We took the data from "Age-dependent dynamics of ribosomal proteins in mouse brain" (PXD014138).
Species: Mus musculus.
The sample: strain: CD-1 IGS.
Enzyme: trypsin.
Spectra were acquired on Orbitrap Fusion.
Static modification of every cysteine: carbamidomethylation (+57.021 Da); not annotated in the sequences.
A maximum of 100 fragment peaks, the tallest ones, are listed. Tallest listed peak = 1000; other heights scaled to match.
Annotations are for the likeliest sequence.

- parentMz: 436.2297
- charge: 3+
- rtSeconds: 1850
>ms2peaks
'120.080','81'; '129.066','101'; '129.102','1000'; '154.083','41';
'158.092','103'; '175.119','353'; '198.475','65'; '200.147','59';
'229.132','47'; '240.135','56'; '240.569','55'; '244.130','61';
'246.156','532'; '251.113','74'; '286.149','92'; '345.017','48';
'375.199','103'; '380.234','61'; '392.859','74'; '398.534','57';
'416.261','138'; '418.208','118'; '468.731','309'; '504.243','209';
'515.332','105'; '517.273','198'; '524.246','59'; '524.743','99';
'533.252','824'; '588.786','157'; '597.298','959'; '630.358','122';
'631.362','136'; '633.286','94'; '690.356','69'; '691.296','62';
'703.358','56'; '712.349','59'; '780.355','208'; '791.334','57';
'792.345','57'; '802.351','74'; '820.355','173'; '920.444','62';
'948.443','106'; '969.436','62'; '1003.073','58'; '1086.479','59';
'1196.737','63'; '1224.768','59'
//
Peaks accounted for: y1 at 175.119, y2 at 246.156, y3 at 375.199, y4 at 504.243, y5 at 633.286, y6 at 780.355, y7++ at 468.731, y8++ at 533.252, y9++ at 597.298, y9+++ at 398.534, y1-NH3 at 158.092, y2-NH3 at 229.132, y8-H2O++ at 524.246, y8-NH3++ at 524.743, y9-NH3++ at 588.786, ER internal at 286.149, imm F at 120.080
Candidate: LKERFEEEAR
ID confidence: firm
Elemental formula: C56H91N17O19; Precursor error: -0.3 ppm; Matched intensity: 54%; Cleavages seen: 9 of 9; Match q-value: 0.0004; From protein: Neurofilament medium polypeptide (Nefm, P08553); Species: Mus musculus; Measured neutral mass: 1305.667 Da; Order not fixed by the main ion series: none